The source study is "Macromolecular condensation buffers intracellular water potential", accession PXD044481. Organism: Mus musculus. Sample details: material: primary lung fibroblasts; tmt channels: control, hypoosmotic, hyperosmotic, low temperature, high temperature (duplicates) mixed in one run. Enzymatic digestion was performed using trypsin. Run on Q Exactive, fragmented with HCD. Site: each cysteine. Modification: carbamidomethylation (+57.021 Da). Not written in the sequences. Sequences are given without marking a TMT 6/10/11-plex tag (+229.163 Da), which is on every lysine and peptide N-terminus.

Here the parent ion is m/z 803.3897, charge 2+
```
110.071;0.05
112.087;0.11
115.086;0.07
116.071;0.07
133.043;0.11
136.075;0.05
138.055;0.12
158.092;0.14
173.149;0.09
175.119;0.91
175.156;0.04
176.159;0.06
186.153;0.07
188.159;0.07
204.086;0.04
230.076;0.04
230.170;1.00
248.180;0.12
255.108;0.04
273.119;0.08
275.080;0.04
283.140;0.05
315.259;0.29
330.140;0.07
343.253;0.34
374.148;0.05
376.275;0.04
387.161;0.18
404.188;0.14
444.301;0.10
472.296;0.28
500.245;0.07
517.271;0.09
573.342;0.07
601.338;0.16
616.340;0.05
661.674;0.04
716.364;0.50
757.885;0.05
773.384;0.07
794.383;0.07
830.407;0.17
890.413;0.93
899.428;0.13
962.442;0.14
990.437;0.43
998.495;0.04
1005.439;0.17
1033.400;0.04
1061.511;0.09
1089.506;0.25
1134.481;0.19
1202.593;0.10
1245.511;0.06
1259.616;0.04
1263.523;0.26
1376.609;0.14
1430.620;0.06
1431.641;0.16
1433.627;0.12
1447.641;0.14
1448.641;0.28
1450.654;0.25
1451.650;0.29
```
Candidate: LEEDGGCVIGGDR, 99%
Mods: only the fixed ones
Chemical formula: C62[13C]4H109N18[15N]O25S
Monoisotopic mass: 1604.7667 Da
Mass error: -1.2 ppm
Protein: Deubiquitinating protein VCPIP1 (Vcpip1, Q8CDG3)
Location: 390-402
Taxon: Mus musculus
Neutral mass: 1604.765 Da
Annotation: whole tag (230.17); y9+ (890.41); y1+ (175.12); b4+ (716.36); b7+ (990.44); b1+ (343.25); a1+ (315.26); b2+ (472.30); y12+ (1263.52); b8+ (1089.51); y11+ (1134.48); y4-NH3+ (387.16); b6+ (830.41); y10+ (1005.44); b3+ (601.34); y4+ (404.19); y1-NH3+ (158.09); a7+ (962.44); imm C(cam) (133.04); imm R-NH3 (112.09); a2+ (444.30); b9+ (1202.59); a8+ (1061.51); y5+ (517.27); y2-NH3+ (273.12); y5-NH3+ (500.25); b5+ (773.38); precursor-H2O++ (794.38); y3-NH3+ (330.14); a3+ (573.34); y12-H2O+ (1245.51); y6+ (616.34); int GGCV (374.15); b10+ (1259.62); int GGC (275.08); int DGG (230.08)